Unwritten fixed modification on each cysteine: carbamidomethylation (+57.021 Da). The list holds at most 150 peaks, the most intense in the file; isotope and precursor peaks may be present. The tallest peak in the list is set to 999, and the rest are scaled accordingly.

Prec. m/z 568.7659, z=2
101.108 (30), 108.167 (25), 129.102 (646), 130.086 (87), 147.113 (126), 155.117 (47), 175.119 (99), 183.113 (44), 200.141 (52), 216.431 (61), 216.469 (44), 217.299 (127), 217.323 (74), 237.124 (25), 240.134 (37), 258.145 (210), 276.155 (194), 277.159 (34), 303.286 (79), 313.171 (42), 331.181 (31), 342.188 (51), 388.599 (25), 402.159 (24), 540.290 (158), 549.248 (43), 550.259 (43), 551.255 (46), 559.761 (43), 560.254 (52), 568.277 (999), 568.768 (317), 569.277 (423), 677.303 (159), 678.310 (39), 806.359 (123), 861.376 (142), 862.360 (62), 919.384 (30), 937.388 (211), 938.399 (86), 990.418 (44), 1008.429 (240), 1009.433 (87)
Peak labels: 147.113 y(1) | 276.155 y(2) | 549.248 y(5) | 677.303 y(7) | 806.359 y(8) | 937.388 y(9) | 1008.429 y(10) | 200.141 b(2) | 331.181 b(3) | 861.376 b(9) | 990.418 b(10) | 129.102 y(1)-H2O | 130.086 y(1)-NH3 | 258.145 y(2)-H2O | 919.384 y(9)-H2O | 183.113 b(2)-NH3 | 313.171 b(3)-H2O | 101.108 a(1) | 559.761 precursor-H2O^2 | 560.254 precursor-NH3^2 | 568.768 precursor^2 | 277.159 y(2)+i | 678.310 y(7)+i | 938.399 y(9)+i | 1009.433 y(10)+i
Match: KAMEGAGTDEK 0.99
PTMs: none; Monoisotopic mass: 1135.5179 Da; Matched intensity: 56%; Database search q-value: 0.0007; Order not fixed by the main ion series: G5-A6, G7-D9

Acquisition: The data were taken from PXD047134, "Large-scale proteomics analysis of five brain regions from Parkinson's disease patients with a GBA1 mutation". The sample comes from Homo sapiens. Conditions of this sample: material: brain tissue; clinical group: idiopathic Parkinson's disease. Peptides were produced with trypsin as the protease. Spectra from Q Exactive HF, fragmentation method HCD.